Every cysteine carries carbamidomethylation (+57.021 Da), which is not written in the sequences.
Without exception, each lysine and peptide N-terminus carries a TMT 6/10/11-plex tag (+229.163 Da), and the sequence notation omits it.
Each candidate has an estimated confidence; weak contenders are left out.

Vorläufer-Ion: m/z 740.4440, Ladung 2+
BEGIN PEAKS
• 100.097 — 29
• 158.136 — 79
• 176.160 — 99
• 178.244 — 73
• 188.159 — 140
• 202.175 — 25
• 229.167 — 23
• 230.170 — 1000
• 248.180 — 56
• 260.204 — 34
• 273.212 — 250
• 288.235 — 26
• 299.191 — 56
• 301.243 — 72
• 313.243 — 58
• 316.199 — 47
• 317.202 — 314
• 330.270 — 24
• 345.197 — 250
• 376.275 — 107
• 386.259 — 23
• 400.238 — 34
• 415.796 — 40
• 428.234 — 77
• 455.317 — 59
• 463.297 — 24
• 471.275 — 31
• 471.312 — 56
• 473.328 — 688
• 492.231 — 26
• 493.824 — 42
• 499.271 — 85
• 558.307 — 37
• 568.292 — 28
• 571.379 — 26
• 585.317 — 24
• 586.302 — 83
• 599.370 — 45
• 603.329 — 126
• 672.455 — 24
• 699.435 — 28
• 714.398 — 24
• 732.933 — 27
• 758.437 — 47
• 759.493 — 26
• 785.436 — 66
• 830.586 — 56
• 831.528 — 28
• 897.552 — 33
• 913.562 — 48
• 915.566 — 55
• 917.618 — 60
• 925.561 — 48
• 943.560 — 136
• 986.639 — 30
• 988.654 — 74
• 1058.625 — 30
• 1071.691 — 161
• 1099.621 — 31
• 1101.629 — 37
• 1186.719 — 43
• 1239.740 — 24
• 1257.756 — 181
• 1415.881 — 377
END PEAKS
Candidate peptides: {"DM(ox)ASKPK": "99%"}
Molecular formula: C56[13C]12H117N12[15N]3O18S
Explained intensity: 53%
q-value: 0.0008
From protein: Cochlin (COCH, O43405)
Location: 511-517
Taxon: Homo sapiens
Annotated peaks:
BEGIN PEAKS
• 100.097 — 29 "unknown"
• 158.136 — 79 "unknown"
• 176.160 — 99 "unknown"
• 178.244 — 73 "unknown"
• 188.159 — 140 "unknown"
• 202.175 — 25 "unknown"
• 229.167 — 23 "unknown"
• 230.170 — 1000 "whole tag"
• 248.180 — 56 "unknown"
• 260.204 — 34 "unknown"
• 273.212 — 250 "unknown"
• 288.235 — 26 "unknown"
• 299.191 — 56 "unknown"
• 301.243 — 72 "unknown"
• 313.243 — 58 "unknown"
• 316.199 — 47 "unknown"
• 317.202 — 314 "a(1)"
• 330.270 — 24 "unknown"
• 345.197 — 250 "b(1)"
• 376.275 — 107 "y(1)"
• 386.259 — 23 "unknown"
• 400.238 — 34 "unknown"
• 415.796 — 40 "unknown"
• 428.234 — 77 "b(2)-64"
• 455.317 — 59 "y(2)-18"
• 463.297 — 24 "unknown"
• 471.275 — 31 "unknown"
• 471.312 — 56 "unknown"
• 473.328 — 688 "y(2)"
• 492.231 — 26 "b(2)"
• 493.824 — 42 "unknown"
• 499.271 — 85 "b(3)-64"
• 558.307 — 37 "unknown"
• 568.292 — 28 "unknown"
• 571.379 — 26 "unknown"
• 585.317 — 24 "unknown"
• 586.302 — 83 "b(4)-64"
• 599.370 — 45 "unknown"
• 603.329 — 126 "unknown"
• 672.455 — 24 "unknown"
• 699.435 — 28 "unknown"
• 714.398 — 24 "unknown"
• 732.933 — 27 "unknown"
• 758.437 — 47 "unknown"
• 759.493 — 26 "unknown"
• 785.436 — 66 "unknown"
• 830.586 — 56 "y(3)"
• 831.528 — 28 "unknown"
• 897.552 — 33 "unknown"
• 913.562 — 48 "unknown"
• 915.566 — 55 "unknown"
• 917.618 — 60 "y(4)"
• 925.561 — 48 "unknown"
• 943.560 — 136 "b(5)-64"
• 986.639 — 30 "unknown"
• 988.654 — 74 "y(5)"
• 1058.625 — 30 "unknown"
• 1071.691 — 161 "y(6)-64"
• 1099.621 — 31 "unknown"
• 1101.629 — 37 "unknown"
• 1186.719 — 43 "unknown"
• 1239.740 — 24 "unknown"
• 1257.756 — 181 "unknown"
• 1415.881 — 377 "unknown"
END PEAKS

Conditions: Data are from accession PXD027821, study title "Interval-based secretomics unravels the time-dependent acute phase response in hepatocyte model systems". Sample origin: Homo sapiens. Conditions of this sample: material: secretome (cell culture supernatant). Proteolysis was carried out with trypsin. Run on Q Exactive.